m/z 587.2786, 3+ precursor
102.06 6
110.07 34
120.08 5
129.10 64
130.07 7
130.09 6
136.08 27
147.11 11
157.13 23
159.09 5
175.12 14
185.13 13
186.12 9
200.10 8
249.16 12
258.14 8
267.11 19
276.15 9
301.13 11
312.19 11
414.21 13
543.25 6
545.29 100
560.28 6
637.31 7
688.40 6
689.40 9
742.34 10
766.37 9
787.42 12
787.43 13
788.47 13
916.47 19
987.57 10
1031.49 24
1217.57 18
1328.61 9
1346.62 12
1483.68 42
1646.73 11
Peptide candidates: {"IYHEWN[Deamidated]EGGKPC[Carbamidomethyl]LR": 0.99}
Modified residues: deamidation on N6 and carbamidomethylation on C12; Chemical formula: C78H114N22O23S; Monoisotopic mass: 1758.8148 Da; Share of listed intensity explained: 63%; Protein match: Acetyl-CoA carboxylase, putative (Tb08.10K10.720, Q57YR7); Position in protein: 1323-1336; Species: Trypanosoma brucei; Order not fixed by the main ion series: G8-K10, P11-L13
Fragment annotation: y1 +R = 175.12 | y4 +PC[Carbamidomethyl]L = 545.29 | y7 +GGK = 787.42 | y8 +E = 916.47 | y9 +N[Deamidated] = 1031.49 | y10 +W = 1217.57 | y11 +E = 1346.62 | y12 +H = 1483.68 | y12++ = 742.34 | y13 +Y = 1646.73 | b3 +IYH = 414.21 | b4 +E = 543.25 | y11-H2O = 1328.61 | a2 = 249.16 | internal GK = 186.12 | internal HE = 267.11 | internal YH = 301.13 | imm E = 102.06 | imm H = 110.07 | imm Y = 136.08 | imm W = 159.09

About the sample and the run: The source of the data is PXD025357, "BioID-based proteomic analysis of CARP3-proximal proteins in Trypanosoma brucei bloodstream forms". The sample comes from Trypanosoma brucei. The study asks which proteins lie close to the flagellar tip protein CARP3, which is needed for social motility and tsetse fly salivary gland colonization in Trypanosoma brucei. Experimental condition: material: cells; time: bloodstream form. Enzymatic digestion was performed using trypsin. The mass spectrometer was Q Exactive. The peak lists were processed by MaxQuant, which moves fragments of known charge to their 1+ m/z.